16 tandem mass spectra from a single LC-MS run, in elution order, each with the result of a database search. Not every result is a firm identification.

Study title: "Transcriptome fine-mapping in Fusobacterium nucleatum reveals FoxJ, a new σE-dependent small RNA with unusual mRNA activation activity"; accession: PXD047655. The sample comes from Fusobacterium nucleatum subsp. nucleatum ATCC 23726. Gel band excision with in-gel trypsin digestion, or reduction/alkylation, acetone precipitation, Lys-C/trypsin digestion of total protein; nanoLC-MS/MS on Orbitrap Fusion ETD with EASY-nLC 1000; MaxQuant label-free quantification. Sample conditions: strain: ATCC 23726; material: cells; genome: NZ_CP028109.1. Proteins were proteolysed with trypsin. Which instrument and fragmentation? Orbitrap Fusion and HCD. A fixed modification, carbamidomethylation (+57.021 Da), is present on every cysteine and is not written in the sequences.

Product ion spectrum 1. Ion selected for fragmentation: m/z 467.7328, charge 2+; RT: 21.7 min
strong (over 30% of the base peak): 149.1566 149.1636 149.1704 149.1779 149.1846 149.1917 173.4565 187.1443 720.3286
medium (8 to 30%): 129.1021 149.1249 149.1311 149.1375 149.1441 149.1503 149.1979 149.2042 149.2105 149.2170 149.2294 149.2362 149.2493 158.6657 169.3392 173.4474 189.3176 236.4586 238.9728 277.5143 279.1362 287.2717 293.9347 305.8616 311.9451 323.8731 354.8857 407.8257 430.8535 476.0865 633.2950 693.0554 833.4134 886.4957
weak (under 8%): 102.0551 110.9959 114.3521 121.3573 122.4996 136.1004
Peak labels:
- 633.30: y6+
- 720.33: y7+
- 833.41: y8+
- 187.14: a2+
- 102.06: imm(E)
Leading candidate: TLSGGESQR
Certainty: 75%
Precursor neutral mass: 933.451 Da

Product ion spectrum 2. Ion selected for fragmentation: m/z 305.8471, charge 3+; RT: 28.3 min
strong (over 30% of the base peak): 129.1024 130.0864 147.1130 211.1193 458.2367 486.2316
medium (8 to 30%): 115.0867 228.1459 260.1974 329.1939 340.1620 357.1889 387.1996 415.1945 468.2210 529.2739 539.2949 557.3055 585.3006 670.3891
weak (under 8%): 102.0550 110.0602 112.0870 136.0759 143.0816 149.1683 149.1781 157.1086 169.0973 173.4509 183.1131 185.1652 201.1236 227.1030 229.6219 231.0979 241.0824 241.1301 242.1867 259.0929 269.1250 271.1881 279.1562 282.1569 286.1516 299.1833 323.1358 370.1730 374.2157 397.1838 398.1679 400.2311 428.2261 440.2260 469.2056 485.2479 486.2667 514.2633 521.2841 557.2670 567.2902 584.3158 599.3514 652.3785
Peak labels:
- 147.11: y1+
- 260.20: y2+
- 228.15: b2+
- 357.19: b3+
- 486.23: b4+
- 129.10: y1-H2O+
- 130.09: y1-NH3+
- 242.19: y2-H2O+
- 211.12: b2-NH3+
- 340.16: b3-NH3+
- 468.22: b4-H2O+
- 469.21: b4-NH3+
- 329.19: a3+
- 458.24: a4+
- 231.10: internal-EE-CO
- 241.08: internal-EE-H2O
- 259.09: internal-EE
- 102.06: imm(E)
- 112.09: imm(R-NH3)
Leading candidate: RAEELGIK
Certainty: 85%
Elemental formula: C39H70N12O13
Cleavages seen: 5 of 7
Precursor neutral mass: 914.519 Da
Residues the ladder does not order: R1-A2, L5-G6

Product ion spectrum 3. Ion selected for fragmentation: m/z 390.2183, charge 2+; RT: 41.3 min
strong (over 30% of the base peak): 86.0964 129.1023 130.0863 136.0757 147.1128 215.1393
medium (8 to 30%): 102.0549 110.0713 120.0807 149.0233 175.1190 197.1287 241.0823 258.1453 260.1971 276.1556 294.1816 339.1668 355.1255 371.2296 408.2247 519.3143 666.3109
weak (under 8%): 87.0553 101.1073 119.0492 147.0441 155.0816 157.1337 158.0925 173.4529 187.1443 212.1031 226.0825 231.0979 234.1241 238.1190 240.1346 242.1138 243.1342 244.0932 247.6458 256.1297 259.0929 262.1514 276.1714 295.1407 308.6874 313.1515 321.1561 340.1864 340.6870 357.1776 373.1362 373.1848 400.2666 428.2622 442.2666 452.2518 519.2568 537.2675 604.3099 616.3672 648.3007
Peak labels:
- 147.11: y1+
- 260.20: y2+
- 519.31: y5+
- 616.37: y6+
- 308.69: y6++
- 129.10: y1-H2O+
- 130.09: y1-NH3+
- 238.12: internal-PGT-H2O
- 256.13: internal-PGT
- 357.18: internal-PGTT
- 86.10: imm(L/I)
- 101.11: imm(K)
- 136.08: imm(Y)
Leading candidate: YPGTTIK
Certainty: 60%
Precursor neutral mass: 778.422 Da

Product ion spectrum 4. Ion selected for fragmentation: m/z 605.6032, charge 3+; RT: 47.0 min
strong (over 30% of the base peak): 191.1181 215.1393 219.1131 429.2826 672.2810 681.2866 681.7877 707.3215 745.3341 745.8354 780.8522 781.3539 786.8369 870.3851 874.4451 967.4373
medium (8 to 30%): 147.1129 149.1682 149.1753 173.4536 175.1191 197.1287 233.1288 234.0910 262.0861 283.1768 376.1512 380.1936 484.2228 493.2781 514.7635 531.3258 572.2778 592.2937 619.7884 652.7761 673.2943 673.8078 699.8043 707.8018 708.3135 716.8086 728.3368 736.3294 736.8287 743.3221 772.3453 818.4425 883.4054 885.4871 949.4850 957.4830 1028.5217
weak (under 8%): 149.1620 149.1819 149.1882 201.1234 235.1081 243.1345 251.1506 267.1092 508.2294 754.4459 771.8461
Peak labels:
- 175.12: y1+
- 619.79: y10++
- 699.80: y11++
- 743.32: y12++
- 786.84: y13++
- 243.13: b2+
- 215.14: a2+
Leading candidate: EISSCSNCEAFQARR
Certainty: 90%
Elemental formula: C71H115N25O27S2
Cleavages seen: 5 of 14
Precursor neutral mass: 1813.788 Da
Residues the ladder does not order: E1-I2, S6-R14

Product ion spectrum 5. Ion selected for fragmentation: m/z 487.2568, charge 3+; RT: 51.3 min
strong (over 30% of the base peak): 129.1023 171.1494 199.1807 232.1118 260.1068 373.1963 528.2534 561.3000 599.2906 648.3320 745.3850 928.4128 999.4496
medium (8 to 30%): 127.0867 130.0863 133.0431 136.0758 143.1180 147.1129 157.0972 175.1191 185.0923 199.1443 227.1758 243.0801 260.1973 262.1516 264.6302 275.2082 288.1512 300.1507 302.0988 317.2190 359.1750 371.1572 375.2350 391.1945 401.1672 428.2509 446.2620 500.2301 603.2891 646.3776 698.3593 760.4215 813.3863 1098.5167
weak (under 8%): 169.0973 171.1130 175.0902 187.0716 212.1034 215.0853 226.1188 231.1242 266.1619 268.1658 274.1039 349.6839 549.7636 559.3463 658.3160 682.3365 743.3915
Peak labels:
- 147.11: y1+
- 260.20: y2+
- 317.22: y3+
- 446.26: y4+
- 559.35: y5+
- 646.38: y6+
- 760.42: y7+
- 266.16: b2+
- 603.29: b5+
- 129.10: y1-H2O+
- 130.09: y1-NH3+
- 428.25: y4-H2O+
- 743.39: y7-NH3+
- 212.10: b4-NH3++
- 682.34: b6-H2O+
- 136.08: imm(Y)
Leading candidate: KHSSYPNSLEGLK
Certainty: 99%
Elemental formula: C64H102N18O21
Cleavages seen: 9 of 12
Precursor neutral mass: 1458.749 Da
Residues the ladder does not order: K1-H2, S3-Y5

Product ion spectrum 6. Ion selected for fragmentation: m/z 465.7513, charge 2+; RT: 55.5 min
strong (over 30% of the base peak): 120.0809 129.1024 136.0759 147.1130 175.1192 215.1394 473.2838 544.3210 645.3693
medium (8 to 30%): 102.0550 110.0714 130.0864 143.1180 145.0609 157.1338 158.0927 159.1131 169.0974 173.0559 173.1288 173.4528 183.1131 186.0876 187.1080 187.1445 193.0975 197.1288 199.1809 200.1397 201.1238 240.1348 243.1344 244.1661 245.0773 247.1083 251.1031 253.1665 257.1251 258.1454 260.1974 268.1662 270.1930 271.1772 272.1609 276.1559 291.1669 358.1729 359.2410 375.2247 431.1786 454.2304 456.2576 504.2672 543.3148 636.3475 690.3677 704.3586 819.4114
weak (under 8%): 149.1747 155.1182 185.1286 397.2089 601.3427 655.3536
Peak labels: -
Leading candidate: no confident match
Precursor neutral mass: 929.488 Da

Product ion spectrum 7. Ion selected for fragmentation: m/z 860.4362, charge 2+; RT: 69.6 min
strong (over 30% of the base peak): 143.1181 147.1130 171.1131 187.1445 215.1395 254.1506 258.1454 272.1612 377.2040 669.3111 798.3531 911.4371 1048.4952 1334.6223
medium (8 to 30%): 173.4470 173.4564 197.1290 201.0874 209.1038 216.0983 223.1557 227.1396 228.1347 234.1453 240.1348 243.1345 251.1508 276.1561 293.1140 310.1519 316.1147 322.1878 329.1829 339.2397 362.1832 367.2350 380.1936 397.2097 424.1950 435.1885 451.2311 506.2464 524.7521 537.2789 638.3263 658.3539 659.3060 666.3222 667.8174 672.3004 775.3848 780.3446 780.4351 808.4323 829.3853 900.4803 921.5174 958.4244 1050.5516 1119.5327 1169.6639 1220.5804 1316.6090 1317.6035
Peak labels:
- 147.11: y1+
- 276.16: y2+
- 377.20: y3+
- 506.25: y4+
- 669.31: y5+
- 798.35: y6+
- 911.44: y7+
- 1048.50: y8+
- 524.75: y8++
- 1119.53: y9+
- 1220.58: y10+
- 1334.62: y11+
- 667.82: y11++
- 171.11: b2+
- 272.16: b3+
- 808.43: b8+
- 921.52: b9+
- 1050.55: b10+
- 258.15: y2-H2O+
- 780.34: y6-H2O+
- 1316.61: y11-H2O+
- 1317.60: y11-NH3+
- 659.31: y11-NH3++
- 254.15: b3-H2O+
- 367.24: b4-H2O+
- 143.12: a2+
- 780.44: a8+
- 187.14: internal-IT-CO
- 197.13: internal-IT-H2O
- 209.10: internal-AH
- 215.14: internal-IT
- 216.10: internal-NT
- 223.16: internal-HI-CO
- 228.13: internal-IN
- 243.13: internal-IE
- 251.15: internal-HI
- 293.11: internal-EY
- 310.15: internal-TAH
- 322.19: internal-AHI
- 329.18: internal-TIN
- 362.18: internal-HIE-H2O
- 380.19: internal-HIE
- 424.20: internal-NTAH
- 451.23: internal-AHIE
Leading candidate: GITINTAHIEYETEK selected as M+1
Certainty: 90%
Elemental formula: C75H119N19O27
Cleavages seen: 13 of 14
Precursor neutral mass: 1718.858 Da (M+1 peak)
Residues the ladder does not order: G1-I2

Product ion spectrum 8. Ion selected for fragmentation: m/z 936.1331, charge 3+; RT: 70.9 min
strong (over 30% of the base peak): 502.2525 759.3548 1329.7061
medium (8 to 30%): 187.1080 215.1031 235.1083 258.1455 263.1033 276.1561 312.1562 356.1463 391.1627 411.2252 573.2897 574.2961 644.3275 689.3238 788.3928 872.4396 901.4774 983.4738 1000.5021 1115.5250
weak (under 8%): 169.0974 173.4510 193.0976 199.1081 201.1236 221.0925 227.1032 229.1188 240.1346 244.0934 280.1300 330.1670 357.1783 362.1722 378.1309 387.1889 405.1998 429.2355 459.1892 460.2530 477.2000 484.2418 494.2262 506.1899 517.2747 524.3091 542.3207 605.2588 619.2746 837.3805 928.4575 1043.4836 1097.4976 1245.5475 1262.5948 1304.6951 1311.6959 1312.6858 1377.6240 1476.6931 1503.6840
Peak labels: -
Leading candidate: none found
Precursor neutral mass: 2805.377 Da

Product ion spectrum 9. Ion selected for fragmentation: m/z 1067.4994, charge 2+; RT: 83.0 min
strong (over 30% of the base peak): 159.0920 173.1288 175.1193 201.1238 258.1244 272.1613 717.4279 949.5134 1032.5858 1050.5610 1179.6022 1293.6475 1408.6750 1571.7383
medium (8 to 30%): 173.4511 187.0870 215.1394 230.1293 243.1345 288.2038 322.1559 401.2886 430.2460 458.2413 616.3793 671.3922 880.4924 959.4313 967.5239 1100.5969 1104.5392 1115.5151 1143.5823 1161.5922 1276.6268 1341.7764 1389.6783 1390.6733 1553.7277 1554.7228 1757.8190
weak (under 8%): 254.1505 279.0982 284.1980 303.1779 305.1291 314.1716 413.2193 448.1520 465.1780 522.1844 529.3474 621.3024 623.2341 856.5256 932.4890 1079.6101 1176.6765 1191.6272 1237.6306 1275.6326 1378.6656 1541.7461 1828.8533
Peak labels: -
Leading candidate: unassigned
Precursor neutral mass: 2132.984 Da

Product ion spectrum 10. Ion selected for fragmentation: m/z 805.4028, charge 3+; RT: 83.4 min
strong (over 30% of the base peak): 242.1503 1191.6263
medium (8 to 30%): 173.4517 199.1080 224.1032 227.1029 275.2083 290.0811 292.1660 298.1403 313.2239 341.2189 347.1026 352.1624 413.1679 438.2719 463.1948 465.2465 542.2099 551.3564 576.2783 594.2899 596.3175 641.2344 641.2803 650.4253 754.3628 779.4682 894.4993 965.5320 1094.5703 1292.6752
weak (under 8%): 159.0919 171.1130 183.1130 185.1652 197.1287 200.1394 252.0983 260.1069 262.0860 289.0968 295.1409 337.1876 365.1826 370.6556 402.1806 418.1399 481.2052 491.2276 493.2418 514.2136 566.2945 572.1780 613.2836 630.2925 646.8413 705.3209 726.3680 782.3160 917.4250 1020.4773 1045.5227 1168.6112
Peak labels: -
Leading candidate: no confident match
Precursor neutral mass: 2413.187 Da

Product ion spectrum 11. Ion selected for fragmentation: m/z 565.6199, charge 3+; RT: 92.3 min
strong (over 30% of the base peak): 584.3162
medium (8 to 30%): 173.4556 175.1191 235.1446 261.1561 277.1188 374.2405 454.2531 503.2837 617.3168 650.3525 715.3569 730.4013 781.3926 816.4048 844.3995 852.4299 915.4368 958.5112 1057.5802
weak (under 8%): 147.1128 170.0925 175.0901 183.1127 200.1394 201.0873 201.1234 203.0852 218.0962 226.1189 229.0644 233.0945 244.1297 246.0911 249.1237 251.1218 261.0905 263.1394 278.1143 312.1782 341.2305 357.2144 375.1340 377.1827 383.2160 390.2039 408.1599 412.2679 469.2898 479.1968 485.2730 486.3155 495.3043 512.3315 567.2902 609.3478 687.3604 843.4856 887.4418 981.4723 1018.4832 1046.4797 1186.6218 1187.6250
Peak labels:
- 175.12: y1+
- 312.18: y2+
- 383.22: y3+
- 454.25: y4+
- 617.32: y5+
- 730.40: y6+
- 843.49: y7+
- 958.51: y8+
- 1057.58: y9+
- 1186.62: y10+
- 263.14: b2+
- 377.18: b3+
- 235.14: a2+
- 375.13: internal-NME
- 1187.63: y10+ isotope
Leading candidate: VYNMEVDIIYAAHR selected as M+1
Certainty: 90%
Elemental formula: C76H116N20O22S
Cleavages seen: 12 of 13
Precursor neutral mass: 1693.838 Da (M+1 peak)
Residues the ladder does not order: V1-Y2
Another precursor seems to contribute: RIAAGDMEAMFELNK/3 at m/z 565.94, with y1+ 147.11, y2+ 261.16, b3+ 341.23, y3+ 374.24, b4+ 412.27, b5+ 469.29, y4+ 503.28, b6+ 584.32, y5+ 650.35, b7+ 715.36, y6+ 781.39, b8+ 844.40, y7+ 852.43, b9+ 915.44, y8+ 981.47, b10+ 1046.48

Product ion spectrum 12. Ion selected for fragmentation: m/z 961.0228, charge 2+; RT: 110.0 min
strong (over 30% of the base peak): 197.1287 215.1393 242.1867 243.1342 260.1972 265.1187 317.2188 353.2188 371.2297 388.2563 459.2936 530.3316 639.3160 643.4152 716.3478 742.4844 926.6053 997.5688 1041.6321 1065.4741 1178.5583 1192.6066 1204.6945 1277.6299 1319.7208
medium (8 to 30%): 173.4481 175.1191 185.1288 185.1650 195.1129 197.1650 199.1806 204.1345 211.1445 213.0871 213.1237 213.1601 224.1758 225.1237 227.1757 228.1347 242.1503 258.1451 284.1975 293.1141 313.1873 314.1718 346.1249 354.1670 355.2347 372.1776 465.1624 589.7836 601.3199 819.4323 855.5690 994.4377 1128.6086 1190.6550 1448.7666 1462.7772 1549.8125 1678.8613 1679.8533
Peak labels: -
Leading candidate: no peptide assigned
Precursor neutral mass: 1920.031 Da
Some peaks fit a peptide that may have been co-isolated: KLETEDYDAIVLAAAGLK/2 at m/z 960.52, with b2+ 242.19, y2+ 260.20, y3+ 317.22, b3+ 371.23, y4+ 388.26, y5+ 459.29, y6+ 530.33, b5+ 601.32, y7+ 643.42, b6+ 716.35, y8+ 742.48, y9+ 855.57, y10+ 926.61, b8+ 994.44, y11+ 1041.63, b9+ 1065.47, b10+ 1178.56, y12+ 1204.69, b11+ 1277.63, y13+ 1319.72, y14+ 1448.77, y15+ 1549.81, y16+ 1678.86

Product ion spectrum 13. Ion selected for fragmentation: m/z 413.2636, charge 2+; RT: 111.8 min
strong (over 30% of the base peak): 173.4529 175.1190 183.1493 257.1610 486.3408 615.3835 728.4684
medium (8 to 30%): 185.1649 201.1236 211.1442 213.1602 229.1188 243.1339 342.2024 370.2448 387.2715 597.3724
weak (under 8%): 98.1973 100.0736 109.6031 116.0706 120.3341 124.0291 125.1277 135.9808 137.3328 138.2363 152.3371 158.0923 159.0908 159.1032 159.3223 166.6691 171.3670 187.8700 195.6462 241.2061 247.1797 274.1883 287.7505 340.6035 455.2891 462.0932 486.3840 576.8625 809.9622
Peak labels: -
Leading candidate: no peptide assigned
Precursor neutral mass: 824.513 Da

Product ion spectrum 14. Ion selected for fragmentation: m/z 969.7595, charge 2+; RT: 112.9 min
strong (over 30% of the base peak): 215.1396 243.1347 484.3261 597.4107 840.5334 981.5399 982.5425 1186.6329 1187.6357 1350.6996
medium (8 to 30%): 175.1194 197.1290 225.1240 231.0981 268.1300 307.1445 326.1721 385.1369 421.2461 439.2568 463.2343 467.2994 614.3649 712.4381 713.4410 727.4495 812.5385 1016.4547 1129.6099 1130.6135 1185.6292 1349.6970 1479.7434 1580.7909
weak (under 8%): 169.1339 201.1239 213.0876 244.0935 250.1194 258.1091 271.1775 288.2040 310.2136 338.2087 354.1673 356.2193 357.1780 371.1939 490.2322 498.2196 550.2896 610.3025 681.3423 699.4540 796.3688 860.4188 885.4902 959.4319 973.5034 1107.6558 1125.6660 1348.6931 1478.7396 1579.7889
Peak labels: -
Leading candidate: unknown
Precursor neutral mass: 1937.504 Da

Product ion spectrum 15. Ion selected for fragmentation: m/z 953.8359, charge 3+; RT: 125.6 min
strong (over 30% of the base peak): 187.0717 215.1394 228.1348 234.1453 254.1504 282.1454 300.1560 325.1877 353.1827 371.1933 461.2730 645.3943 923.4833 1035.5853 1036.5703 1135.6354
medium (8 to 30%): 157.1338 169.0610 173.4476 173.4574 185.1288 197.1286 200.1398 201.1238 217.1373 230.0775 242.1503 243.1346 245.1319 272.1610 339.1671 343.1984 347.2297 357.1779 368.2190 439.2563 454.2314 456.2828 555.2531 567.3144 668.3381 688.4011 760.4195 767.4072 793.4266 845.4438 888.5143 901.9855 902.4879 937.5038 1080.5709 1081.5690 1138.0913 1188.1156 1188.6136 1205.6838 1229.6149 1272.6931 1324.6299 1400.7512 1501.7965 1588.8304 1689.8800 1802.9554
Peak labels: -
Leading candidate: unassigned
Precursor neutral mass: 2858.486 Da
Some peaks fit a peptide that may have been co-isolated: EGLALTNGTQALTSTGAHVLYDAINLSK/3 at m/z 953.50, with b2+ 187.07, y2+ 234.15, b3+ 300.16, y3+ 347.23, b4+ 371.19, y4+ 461.27, y6+ 645.39, y7+ 760.42, y8+ 923.48, y9+ 1036.57, y10+ 1135.64, y11+ 1272.69, y13+ 1400.75, y14+ 1501.80, y15+ 1588.83, y16+ 1689.88, y17+ 1802.96

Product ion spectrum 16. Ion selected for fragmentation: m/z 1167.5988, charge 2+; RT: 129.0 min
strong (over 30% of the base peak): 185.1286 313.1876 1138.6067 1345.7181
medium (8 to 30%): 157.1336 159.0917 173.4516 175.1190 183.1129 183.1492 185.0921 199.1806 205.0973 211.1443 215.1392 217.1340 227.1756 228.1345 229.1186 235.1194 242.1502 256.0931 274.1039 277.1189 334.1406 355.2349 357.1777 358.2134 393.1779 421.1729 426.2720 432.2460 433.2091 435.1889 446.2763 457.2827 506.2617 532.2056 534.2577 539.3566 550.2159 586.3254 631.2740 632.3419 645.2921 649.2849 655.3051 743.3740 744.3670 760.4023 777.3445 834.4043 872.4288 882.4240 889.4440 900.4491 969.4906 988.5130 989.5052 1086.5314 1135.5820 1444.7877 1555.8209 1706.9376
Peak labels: -
Leading candidate: no confident match
Precursor neutral mass: 2333.183 Da